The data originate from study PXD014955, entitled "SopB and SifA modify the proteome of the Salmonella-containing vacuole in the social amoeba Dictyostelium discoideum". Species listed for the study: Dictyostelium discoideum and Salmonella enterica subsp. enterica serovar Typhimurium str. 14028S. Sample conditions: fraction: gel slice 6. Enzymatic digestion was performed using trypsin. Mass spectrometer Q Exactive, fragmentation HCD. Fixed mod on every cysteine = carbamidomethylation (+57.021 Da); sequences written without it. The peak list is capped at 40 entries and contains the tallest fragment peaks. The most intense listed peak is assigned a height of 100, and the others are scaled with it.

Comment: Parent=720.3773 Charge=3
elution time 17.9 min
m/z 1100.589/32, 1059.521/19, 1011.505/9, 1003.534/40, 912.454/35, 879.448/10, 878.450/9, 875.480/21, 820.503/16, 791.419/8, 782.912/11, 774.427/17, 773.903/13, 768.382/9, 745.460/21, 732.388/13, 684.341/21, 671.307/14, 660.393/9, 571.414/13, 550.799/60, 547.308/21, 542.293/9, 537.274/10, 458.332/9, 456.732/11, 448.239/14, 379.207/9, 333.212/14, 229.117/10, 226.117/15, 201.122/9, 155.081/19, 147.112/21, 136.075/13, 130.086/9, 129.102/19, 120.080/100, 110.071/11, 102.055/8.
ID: LQHGTFIDFPGATNIVDSVK - 0.99
PTMs: none
Calculated monoisotopic mass: 2158.1059 Da
Mass error: +1.9 ppm
Observed mass: 2158.110 Da
Order not shown by the fragments: L1-H3, G4-T5, I7-D8, G11-A12, S18-V19
Explained peaks: 110.071 = Imm-H, 120.080 = Imm-F, 129.102 = y1-18, 130.086 = y1-17, 147.112 = y1, 155.081 = internal-PG, 201.122 = internal-ID-28, 226.117 = internal-PGA, 229.117 = internal-ID, 333.212 = y3, 379.207 = b3, 448.239 = y4, 456.732 = b8(2+), 537.274 = b5, 547.308 = y5, 550.799 = y11(2+), 660.393 = y6, 684.341 = b6, 774.427 = y7, 875.480 = y8, 912.454 = b8, 1003.534 = y10, 1059.521 = b9, 1100.589 = y11